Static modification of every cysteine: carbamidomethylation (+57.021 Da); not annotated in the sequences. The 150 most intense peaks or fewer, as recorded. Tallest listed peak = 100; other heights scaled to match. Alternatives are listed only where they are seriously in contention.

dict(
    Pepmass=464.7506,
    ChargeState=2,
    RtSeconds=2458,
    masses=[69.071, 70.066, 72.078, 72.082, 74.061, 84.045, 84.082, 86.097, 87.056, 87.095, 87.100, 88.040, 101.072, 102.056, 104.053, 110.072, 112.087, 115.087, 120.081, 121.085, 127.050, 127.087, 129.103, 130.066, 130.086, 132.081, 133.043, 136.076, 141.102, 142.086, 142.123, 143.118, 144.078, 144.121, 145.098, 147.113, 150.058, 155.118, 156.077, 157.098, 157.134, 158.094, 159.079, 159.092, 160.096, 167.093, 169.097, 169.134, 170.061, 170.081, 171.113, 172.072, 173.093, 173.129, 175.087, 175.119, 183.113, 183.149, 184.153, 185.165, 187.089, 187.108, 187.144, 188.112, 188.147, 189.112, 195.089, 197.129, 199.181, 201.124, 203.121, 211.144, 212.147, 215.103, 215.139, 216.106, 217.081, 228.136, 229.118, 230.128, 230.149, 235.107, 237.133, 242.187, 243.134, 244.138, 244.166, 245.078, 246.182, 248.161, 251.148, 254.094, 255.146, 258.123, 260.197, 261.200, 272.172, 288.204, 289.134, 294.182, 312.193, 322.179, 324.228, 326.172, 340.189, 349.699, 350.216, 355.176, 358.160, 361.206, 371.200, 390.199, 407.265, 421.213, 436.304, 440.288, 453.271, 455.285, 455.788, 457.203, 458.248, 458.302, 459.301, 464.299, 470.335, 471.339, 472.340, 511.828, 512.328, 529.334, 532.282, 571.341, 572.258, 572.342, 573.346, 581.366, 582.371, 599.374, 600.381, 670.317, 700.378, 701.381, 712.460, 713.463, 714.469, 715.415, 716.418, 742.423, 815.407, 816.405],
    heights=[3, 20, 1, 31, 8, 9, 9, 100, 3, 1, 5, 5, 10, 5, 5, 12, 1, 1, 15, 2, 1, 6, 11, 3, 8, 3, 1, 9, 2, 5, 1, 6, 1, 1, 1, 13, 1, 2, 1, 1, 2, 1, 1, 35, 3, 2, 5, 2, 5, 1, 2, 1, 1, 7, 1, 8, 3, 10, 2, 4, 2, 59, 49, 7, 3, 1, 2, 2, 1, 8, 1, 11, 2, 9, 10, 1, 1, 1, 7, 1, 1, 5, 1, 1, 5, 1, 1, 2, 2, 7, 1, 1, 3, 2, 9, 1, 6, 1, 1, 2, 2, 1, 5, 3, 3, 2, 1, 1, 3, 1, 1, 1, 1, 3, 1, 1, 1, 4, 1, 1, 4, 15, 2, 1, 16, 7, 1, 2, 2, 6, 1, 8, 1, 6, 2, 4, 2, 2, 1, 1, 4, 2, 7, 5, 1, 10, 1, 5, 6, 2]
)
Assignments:
- imm(L/I), 86.10
- imm(W), 159.09
- imm(P), 70.07
- imm(E-18), 84.05
- y4, 571.34
- a2, 201.12
- y1, 175.12
- b2, 229.12
- y6, 815.41
- y2, 272.17
- y4 iso1, 572.34
- imm(L/I) iso1, 87.10
- imm(D), 88.04
- imm(E), 102.06
- y5, 700.38
- y3, 458.25
- b3, 358.16
- y2-17, 255.15
- imm(W) iso1, 160.10
- y6 iso1, 816.41
- y5 iso1, 701.38
- y4 iso2, 573.35
- y1-17, 158.09
- imm(R-17), 112.09
Shortlist:
1) LDEIWPR (99%)
PTMs: none | Measured neutral mass: 927.487 Da

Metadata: Protein digestion was performed with trypsin. Acquired with HCD fragmentation.